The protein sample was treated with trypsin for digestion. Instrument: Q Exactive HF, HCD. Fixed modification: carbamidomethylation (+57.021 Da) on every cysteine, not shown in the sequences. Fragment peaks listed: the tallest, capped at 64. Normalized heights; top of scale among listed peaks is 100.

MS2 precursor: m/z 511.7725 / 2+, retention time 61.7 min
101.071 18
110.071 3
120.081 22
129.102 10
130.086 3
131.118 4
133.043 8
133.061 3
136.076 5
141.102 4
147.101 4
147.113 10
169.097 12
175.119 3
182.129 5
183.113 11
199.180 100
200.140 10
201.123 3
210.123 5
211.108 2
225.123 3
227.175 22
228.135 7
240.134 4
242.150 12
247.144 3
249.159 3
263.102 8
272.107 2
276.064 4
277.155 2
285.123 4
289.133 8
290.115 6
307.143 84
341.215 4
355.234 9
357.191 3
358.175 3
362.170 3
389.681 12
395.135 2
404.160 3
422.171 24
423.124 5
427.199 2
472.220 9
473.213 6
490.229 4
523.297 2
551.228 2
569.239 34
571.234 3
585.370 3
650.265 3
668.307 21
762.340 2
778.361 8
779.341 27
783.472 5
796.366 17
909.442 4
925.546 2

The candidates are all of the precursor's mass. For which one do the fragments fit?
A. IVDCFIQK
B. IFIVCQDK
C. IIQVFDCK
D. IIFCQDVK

Candidate C.

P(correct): 99%
Peak annotations: 147.113: y1, 307.143: y2, 422.171: y3, 569.239: y4, 285.123: y4²⁺, 668.307: y5, 796.366: y6, 909.442: y7, 227.175: b2, 355.234: b3, 129.102: y1-H2O, 130.086: y1-NH3, 289.133: y2-H2O, 290.115: y2-NH3, 404.160: y3-H2O, 551.228: y4-H2O, 778.361: y6-H2O, 779.341: y6-NH3, 389.681: y6-H2O²⁺, 199.180: a2, 200.140: internal QV-CO, 228.135: internal QV, 242.150: internal IQ, 247.144: internal VF, 263.102: internal FD, 276.064: internal DC, 341.215: internal IQV, 362.170: internal VFD, 490.229: internal QVFD, 101.071: imm. Q, 120.081: imm. F, 133.043: imm. C(cam)